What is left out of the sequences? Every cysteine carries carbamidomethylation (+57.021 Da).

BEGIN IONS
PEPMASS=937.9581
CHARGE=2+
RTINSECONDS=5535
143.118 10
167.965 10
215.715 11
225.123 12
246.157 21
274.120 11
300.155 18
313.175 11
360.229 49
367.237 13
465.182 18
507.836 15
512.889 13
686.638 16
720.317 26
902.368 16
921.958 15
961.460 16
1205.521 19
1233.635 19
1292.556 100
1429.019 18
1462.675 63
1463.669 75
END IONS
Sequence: ELGLGLSEDQISEEEAR
Reliability: 90%
Molecular formula: C77H127N21O33
Theoretical neutral mass: 1873.8905 Da
Explained intensity: 59%
Species: Mus musculus
Measured neutral mass: 1873.902 Da
Fragment matches: 246.157: y2; 720.317: y6; 961.460: y8; 1205.521: y10; 1292.556: y11; 1462.675: y13; 300.155: b3; 225.123: b2-H2O; 1463.669: y13 iso1

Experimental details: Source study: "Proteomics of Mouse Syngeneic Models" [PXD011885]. This sample is of Mus musculus origin. Experimental condition: strain: EMT6; tumor type: breast cancer; extract: membrane-enriched fraction. The digest was prepared with trypsin. Fragmentation by HCD; spectra measured on Q Exactive.